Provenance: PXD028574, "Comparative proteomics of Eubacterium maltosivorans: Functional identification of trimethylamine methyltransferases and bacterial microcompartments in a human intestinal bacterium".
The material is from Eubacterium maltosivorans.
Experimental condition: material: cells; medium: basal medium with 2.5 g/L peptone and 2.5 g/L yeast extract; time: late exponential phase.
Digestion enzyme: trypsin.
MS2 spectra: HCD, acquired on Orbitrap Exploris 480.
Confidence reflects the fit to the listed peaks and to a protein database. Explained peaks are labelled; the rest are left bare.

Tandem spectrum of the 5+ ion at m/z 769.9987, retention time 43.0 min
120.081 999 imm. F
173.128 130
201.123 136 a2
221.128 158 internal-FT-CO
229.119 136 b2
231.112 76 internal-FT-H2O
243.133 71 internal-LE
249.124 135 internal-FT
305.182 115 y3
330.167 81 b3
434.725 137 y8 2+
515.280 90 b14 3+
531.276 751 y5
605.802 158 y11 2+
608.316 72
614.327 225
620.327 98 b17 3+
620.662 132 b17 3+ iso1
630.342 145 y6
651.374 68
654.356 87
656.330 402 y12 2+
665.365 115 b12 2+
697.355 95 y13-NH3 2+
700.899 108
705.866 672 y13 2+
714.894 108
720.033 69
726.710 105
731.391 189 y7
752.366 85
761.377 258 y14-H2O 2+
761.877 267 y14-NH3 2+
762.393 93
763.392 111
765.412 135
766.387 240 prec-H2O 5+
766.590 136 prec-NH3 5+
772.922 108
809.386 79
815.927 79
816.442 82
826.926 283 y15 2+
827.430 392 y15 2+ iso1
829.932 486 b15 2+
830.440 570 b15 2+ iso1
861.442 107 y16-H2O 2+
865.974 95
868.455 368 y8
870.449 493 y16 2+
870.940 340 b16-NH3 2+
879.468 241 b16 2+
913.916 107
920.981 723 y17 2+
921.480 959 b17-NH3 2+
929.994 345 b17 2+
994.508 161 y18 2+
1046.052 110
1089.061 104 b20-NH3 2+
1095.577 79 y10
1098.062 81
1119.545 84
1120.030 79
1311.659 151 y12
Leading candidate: LDTPKDKFTIGIVDDVTFTSLEVTDNIHTVPEGTK (confident, 99%)
Modified residues: none; Molecular formula: C171H273N41O59; Theoretical neutral mass: 3844.9622 Da; Precursor error: -1.3 ppm; Matched intensity: 83%; Backbone bonds with an ion: 19 of 34; Protein: Pyruvate:ferredoxin oxidoreductase (nifJ, A0A4P9C5U9); Order taken from the database: L1-D2, P4-I12, V13-D14, L21-E22, N26-I27, P31-E32, G33-K35